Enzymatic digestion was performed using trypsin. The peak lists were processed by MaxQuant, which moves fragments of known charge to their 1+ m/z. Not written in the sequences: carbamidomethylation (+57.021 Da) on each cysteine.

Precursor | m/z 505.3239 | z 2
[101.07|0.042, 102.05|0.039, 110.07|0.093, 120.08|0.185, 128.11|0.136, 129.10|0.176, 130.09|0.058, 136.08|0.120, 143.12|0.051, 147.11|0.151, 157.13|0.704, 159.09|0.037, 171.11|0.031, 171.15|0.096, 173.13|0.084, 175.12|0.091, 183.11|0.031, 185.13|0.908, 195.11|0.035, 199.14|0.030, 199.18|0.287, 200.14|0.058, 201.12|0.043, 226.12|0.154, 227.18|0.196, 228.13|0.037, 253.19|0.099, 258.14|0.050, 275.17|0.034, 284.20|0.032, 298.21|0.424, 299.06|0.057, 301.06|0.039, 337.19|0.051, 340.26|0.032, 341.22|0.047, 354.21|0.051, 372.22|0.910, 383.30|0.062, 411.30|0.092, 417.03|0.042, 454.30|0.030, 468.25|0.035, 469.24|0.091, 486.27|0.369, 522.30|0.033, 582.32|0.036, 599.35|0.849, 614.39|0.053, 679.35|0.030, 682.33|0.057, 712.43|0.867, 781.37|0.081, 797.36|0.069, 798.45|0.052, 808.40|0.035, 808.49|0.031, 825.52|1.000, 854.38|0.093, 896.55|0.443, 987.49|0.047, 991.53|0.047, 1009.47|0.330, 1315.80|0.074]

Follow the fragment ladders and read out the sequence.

At charge 2+, a precursor m/z of 505.3239 gives a neutral mass of 1008.633 Da.

y ladder (C-terminus first), start = water + proton (19.018):
y1 147.11: +128.09 = K
y2 275.17: +128.06 = Q
y3 372.22: +97.05 = P
y4 486.27: +114.05 = N
y5 599.35: +113.08 = L/I
y6 712.43: +113.08 = L/I
y7 825.52: +113.09 = L/I
y8 896.55: +71.03 = A
Step from the final y ion to the whole peptide (MH+): 113.09 = L/I

Stepping through the b ions from the N-terminus, beginning from a proton (1.007):
b2 185.13: +184.12 = a gap, perhaps A + L/I
b3 298.21: +113.08 = L/I
b4 411.30: +113.09 = L/I

The sequence assigned to this spectrum is LALLLNPQK, and its computed mass is 1008.633 Da. Telling L from I takes more than these masses.

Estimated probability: 99%
Ion assignments: y1+ = 147.11; y2+ = 275.17; y3+ = 372.22; y4+ = 486.27; y5+ = 599.35; y6+ = 712.43; y7+ = 825.52; y8+ = 896.55; b2+ = 185.13; b3+ = 298.21; b4+ = 411.30; y1-H2O+ = 129.10; y1-NH3+ = 130.09; y2-NH3+ = 258.14; y3-H2O+ = 354.21; y4-H2O+ = 468.25; y4-NH3+ = 469.24; y5-NH3+ = 582.32; y7-NH3+ = 808.49; a2+ = 157.13; a4+ = 383.30; internal-LL-CO = 199.18; internal-LN-CO = 200.14; internal-PQ = 226.12; internal-LL = 227.18; internal-LN = 228.13; internal-LLL = 340.26; internal-LLN = 341.22; internal-LLLN = 454.30; Q immonium = 101.07